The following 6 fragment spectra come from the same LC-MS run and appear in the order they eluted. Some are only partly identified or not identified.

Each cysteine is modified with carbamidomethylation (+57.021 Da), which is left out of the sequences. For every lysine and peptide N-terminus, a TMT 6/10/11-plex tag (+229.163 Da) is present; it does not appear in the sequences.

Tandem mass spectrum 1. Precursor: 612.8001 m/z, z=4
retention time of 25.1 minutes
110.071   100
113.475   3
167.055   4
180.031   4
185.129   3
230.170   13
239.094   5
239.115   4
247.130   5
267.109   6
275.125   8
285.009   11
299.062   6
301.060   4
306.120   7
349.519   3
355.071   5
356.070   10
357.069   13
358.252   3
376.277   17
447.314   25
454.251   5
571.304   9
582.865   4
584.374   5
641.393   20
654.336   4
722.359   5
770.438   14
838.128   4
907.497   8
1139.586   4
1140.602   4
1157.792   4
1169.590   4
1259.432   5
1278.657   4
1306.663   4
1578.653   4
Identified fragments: 110.07 is Imm-H, 447.31 is y2, 641.39 is y4, 376.28 is y1, 770.44 is y5, 230.17 is tag ion, 907.50 is y6, 275.13 is internal HH, 267.11 is internal HE, 584.37 is y3, 722.36 is b11-H3PO4^2, 247.13 is internal HH-CO, 454.25 is y6^2, 239.12 is internal HE-CO, 1306.66 is b10-H3PO4, 1169.59 is b9-H3PO4
Putative IDs:
1. SSSRPCS(ph)PVHHHEGHAK (prob. 65%)
2. S(ph)SSRPCSPVHHHEGHAK (prob. 10%)
3. SSS(ph)RPCSPVHHHEGHAK (prob. 10%)
4. SS(ph)SRPCSPVHHHEGHAK (prob. 10%)
Species: Homo sapiens

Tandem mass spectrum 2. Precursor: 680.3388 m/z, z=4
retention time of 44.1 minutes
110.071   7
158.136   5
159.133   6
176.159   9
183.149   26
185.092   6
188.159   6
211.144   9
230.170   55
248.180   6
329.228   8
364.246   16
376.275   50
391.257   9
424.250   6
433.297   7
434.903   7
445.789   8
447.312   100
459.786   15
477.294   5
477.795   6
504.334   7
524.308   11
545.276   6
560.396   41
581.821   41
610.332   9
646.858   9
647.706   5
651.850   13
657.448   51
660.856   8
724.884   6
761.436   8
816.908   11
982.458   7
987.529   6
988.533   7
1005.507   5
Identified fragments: 447.31 is y2, 230.17 is tag ion, 657.45 is y4, 376.28 is y1, 581.82 is b6^2, 560.40 is y3, 183.15 is internal PL-CO, 459.79 is b4^2, 651.85 is b8-H2O^2, 524.31 is b5^2, 816.91 is b11-H3PO4^2, 391.26 is b3^2, 211.14 is internal PL, 610.33 is b7^2, 329.23 is y4^2, 660.86 is b8^2, 110.07 is Imm-H, 982.46 is b14-H3PO4^2, 724.88 is b9^2, 424.25 is b2
Putative IDs:
1. GHKHEDGTQS(ph)DSEDPLAK (prob. 65%)
2. GHKHEDGT(ph)QSDSEDPLAK (prob. 25%)
3. GHKHEDGTQSDS(ph)EDPLAK (prob. 10%)
Species: Homo sapiens

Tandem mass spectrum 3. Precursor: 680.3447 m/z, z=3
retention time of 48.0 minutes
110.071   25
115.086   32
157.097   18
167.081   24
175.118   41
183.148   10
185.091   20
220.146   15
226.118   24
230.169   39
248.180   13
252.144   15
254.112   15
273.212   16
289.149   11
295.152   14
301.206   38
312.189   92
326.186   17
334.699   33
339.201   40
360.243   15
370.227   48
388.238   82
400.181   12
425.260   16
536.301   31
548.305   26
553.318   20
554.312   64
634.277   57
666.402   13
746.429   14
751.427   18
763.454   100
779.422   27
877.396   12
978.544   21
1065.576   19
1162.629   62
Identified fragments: 763.45 is y6, 388.24 is b2, 554.31 is b4-H3PO4, 1162.63 is y10, 634.28 is b4-H2O, 370.23 is b2-H2O, 175.12 is y1, 339.20 is internal QPL, 230.17 is tag ion, 301.21 is b1, 779.42 is b6-H3PO4, 110.07 is Imm-H, 167.08 is internal SP-H2O, 226.12 is internal PQ, 978.54 is y8, 185.09 is internal SP, 553.32 is y4, 1065.58 is y9, 157.10 is internal SP-CO, 425.26 is y3, 273.21 is a1, 360.24 is a2, 295.15 is y2-NH3, 746.43 is y6-NH3, 666.40 is y5, 400.18 is internal QPSS, 877.40 is b6
Putative IDs:
1. ASPS(ph)PQPSSQPLQIHR (prob. 75%)
2. AS(ph)PSPQPSSQPLQIHR (prob. 20%)
Species: Homo sapiens

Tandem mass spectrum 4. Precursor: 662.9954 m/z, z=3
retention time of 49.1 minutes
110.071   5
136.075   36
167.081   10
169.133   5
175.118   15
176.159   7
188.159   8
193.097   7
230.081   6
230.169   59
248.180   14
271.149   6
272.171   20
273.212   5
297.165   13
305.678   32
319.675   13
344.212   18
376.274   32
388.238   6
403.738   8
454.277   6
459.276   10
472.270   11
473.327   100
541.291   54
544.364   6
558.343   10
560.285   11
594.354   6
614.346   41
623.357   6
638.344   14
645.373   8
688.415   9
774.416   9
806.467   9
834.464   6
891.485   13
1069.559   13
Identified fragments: 473.33 is y2, 230.17 is tag ion, 541.29 is b3-H3PO4, 136.08 is Imm-Y, 376.27 is y1, 344.21 is b1, 638.34 is b4-H3PO4, 891.49 is b7-H3PO4, 472.27 is b2, 688.42 is y4, 834.46 is b6-H3PO4
Putative IDs:
1. NQS(ph)PPVGYM(ox)SQPK (prob. 99%)
Molecular formula: C78[13C]8H138N19[15N]2O28PS
Matched intensity: 53%
Species: Homo sapiens

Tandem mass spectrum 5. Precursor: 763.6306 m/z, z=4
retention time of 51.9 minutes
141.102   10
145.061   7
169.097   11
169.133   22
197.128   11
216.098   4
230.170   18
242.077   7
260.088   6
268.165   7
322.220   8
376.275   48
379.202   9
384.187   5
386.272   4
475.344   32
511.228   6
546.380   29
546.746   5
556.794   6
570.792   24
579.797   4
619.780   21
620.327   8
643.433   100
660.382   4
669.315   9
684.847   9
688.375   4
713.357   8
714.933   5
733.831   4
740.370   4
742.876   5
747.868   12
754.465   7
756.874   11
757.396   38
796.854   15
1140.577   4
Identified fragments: 643.43 is y4, 376.28 is y1, 757.40 is b5-H3PO4, 475.34 is y2, 546.38 is y3, 570.79 is b9-H3PO4^2, 169.13 is internal PV-CO, 619.78 is b9^2, 230.17 is tag ion, 796.85 is b13-H2O^2, 169.10 is internal PA, 197.13 is internal PV, 756.87 is b13-H3PO4^2, 141.10 is internal PA-CO, 684.85 is b11-H3PO4^2, 669.32 is b10^2, 379.20 is b5-H3PO4^2, 620.33 is b10-H3PO4^2, 322.22 is y4^2, 713.36 is b12-H3PO4^2, 242.08 is internal GSD-H2O, 754.47 is y5-NH3, 145.06 is internal GS, 268.17 is internal PVA, 260.09 is internal GSD, 511.23 is b7-H2O^2, 384.19 is internal PSAQ, 546.75 is b8-H2O^2, 733.83 is b11^2, 386.27 is b1, 660.38 is a4, 688.38 is b4, 216.10 is internal SQ, 1140.58 is b9-H3PO4
Putative IDs:
1. RACAS(ph)PSAQVEGSPVAGSDGSQPAVK (prob. 90%)
Molecular formula: C118[13C]8H210N35[15N]2O46PS
Matched intensity: 93%
Species: Homo sapiens

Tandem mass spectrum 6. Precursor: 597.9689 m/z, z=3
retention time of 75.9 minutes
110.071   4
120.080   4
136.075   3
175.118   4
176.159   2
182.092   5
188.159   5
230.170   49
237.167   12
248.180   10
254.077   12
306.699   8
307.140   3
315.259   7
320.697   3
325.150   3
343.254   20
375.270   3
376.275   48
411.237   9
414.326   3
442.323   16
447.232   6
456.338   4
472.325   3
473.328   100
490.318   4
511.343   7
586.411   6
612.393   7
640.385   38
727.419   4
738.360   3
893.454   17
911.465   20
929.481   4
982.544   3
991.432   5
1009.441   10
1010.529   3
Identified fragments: 473.33 is y2, 230.17 is tag ion, 376.28 is y1, 640.39 is b4-H3PO4, 343.25 is b1, 442.32 is b2, 237.17 is y2^2, 1009.44 is b7-H3PO4, 315.26 is a1, 511.34 is b3-H3PO4, 586.41 is y3, 727.42 is b5-H3PO4, 414.33 is a2, 738.36 is b4
Putative IDs:
1. LVS(ph)ESS(ph)DVLPK (prob. 95%)
Molecular formula: C67[13C]8H130N14[15N]2O29P2
Matched intensity: 68%
Species: Homo sapiens

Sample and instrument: The sample material stems from Homo sapiens. Experimental condition: strain: KKU-100; material: biliary tract cancer cells; extract: IMAC phosphopeptide enrichment. Proteins were proteolysed with trypsin. These spectra were measured on Q Exactive.